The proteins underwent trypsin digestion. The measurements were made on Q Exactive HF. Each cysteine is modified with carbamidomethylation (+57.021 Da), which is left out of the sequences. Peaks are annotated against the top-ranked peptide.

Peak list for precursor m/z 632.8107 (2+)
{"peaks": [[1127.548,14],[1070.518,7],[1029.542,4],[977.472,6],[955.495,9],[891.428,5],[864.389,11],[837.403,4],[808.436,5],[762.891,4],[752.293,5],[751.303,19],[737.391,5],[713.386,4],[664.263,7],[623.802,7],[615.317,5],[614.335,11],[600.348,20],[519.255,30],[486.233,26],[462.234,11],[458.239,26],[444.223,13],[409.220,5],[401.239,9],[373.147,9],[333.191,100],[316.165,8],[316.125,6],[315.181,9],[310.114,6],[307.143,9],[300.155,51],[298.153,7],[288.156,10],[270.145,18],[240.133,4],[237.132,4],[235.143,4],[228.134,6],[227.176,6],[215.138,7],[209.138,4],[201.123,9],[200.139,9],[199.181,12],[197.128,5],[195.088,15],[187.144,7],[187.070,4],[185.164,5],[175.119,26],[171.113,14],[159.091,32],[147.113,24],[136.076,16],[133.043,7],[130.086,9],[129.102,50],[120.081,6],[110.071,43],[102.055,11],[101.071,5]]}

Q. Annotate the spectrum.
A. {"147.11": "y1", "307.14": "y2", "751.30": "y8", "864.39": "y9", "977.47": "y10", "288.16": "b3", "401.24": "b4", "129.10": "y1-H2O", "130.09": "y1-NH3", "270.15": "b3-H2O", "623.80": "p-H2O 2+", "133.04": "imm. C(cam)"}

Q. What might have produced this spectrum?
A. SSLLISGGAGDCK (0.90)

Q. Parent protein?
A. CTLH domain-containing protein (A0A7M7QIL3), residues 819 to 831 (not unique: other genes encoding it, 7).

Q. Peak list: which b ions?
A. b3 and b4.

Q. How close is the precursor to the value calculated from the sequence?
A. With a calculated m/z of 632.8137, the error comes to -4.8 ppm.